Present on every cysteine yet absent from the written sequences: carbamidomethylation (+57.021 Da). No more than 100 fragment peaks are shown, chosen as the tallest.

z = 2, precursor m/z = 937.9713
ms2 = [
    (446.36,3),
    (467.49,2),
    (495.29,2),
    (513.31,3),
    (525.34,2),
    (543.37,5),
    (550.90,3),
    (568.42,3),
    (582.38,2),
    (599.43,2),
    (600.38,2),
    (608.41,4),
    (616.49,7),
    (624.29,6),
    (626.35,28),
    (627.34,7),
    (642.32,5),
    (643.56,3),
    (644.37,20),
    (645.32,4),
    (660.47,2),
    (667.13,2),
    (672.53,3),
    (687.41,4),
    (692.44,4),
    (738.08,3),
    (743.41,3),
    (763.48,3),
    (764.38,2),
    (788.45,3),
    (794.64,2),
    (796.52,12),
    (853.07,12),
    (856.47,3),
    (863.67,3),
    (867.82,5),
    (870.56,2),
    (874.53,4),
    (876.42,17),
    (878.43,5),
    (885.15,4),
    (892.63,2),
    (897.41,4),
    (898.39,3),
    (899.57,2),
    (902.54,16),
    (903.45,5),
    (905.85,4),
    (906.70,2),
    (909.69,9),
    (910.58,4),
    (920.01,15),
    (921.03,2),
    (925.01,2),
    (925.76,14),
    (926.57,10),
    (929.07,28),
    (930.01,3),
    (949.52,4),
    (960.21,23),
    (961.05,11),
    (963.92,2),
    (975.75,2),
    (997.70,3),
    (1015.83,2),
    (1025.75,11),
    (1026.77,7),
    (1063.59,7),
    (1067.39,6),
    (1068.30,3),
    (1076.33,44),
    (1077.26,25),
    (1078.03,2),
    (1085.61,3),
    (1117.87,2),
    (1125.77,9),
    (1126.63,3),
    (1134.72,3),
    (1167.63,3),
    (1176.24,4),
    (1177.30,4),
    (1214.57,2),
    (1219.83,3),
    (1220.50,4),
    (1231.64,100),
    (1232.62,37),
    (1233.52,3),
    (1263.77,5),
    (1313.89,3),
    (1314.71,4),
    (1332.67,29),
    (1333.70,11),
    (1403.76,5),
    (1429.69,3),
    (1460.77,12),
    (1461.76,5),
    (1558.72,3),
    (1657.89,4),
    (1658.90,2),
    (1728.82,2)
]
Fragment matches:
y4: 446.36
y6 +M[Oxidation]V: 692.44
y7 +A: 763.48
y8 +D: 878.43
y9 +A: 949.52
y10 +N: 1063.59
y11 +A: 1134.72
y12 +P: 1231.64
y13 +T: 1332.67
y14 +A: 1403.76
y15 +G: 1460.77
y16^2 +M: 796.52
y17^2 +L: 853.07
y18^2 +I: 909.69
b6: 543.37
b7 +T: 644.37
b10 +PAN: 926.57
b11 +A: 997.70
b15: 1429.69
b16 +E: 1558.72
b17 +V: 1657.89
b18 +A: 1728.82
y12-17: 1214.57
y13-18: 1314.71
b6-18: 525.34
b7-18: 626.35
prec-18^2: 929.07
b7-18 iso1: 627.34
b7 iso1: 645.32
y7 iso1: 764.38
y12 iso1: 1232.62
y13 iso1: 1333.70
y15 iso1: 1461.76
b17 iso1: 1658.90
Proposed peptides: {"GILMGATPANADAM[Oxidation]VEVAK": 0.99}
Intensity explained: 51%
Bond coverage: 17 of 18
Stretches of unproven order: M14-V15

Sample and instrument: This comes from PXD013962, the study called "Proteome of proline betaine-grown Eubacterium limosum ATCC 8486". Taxonomy: Eubacterium limosum. Conditions of this sample: strain: ATCC 8486; material: cells; medium: defined medium with 50 mM proline betaine; treatment: growth substrate proline betaine. enzyme=trypsin. MS used: Orbitrap Fusion. Fragment masses are of low resolution, good to about 0.5 m/z.